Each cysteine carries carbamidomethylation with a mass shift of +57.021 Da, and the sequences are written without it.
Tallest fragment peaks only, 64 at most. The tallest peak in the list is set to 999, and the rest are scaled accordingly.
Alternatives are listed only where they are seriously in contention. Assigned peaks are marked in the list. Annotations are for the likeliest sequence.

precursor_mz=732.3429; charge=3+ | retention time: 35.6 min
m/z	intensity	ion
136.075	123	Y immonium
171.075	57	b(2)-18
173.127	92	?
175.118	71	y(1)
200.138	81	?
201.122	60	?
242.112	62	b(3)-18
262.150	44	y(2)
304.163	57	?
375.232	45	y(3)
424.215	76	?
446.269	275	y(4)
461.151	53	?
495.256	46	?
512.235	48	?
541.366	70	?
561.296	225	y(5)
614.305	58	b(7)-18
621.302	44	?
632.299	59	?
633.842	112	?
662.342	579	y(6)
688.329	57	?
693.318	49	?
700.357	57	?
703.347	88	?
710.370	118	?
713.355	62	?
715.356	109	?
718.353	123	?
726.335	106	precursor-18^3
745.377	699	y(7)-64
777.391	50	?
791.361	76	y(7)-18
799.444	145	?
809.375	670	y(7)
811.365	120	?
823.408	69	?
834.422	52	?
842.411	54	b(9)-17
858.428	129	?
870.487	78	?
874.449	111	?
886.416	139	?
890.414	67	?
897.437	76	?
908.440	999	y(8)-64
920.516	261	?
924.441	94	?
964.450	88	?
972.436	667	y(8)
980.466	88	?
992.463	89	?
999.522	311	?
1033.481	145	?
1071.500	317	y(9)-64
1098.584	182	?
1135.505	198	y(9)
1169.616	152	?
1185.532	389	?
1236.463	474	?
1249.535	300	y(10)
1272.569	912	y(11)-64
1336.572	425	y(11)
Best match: STASLATNISNYYM(ox)TDAISR
Confidence: 0.99
Precursor mass error: -6.5 ppm | Explained intensity: 59% | Protein: 4Fe-4S Mo/W bis-MGD-type domain-containing protein (PPAR00522_LOCUS2517, A0A7S0YAQ0) | Precursor neutral mass: 2194.007 Da | Stretches of unproven order: S1-I9

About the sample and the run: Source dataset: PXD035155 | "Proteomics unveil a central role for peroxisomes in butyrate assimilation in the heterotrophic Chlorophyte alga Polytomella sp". Source organism: Polytomella sp. SAG 198.80. Sample details: strain: SAG 198.80; material: cells; medium: HAP medium with acetate (1 gC/L); time: exponential growth phase. Proteolytic enzyme: trypsin. Spectra from Q Exactive HF.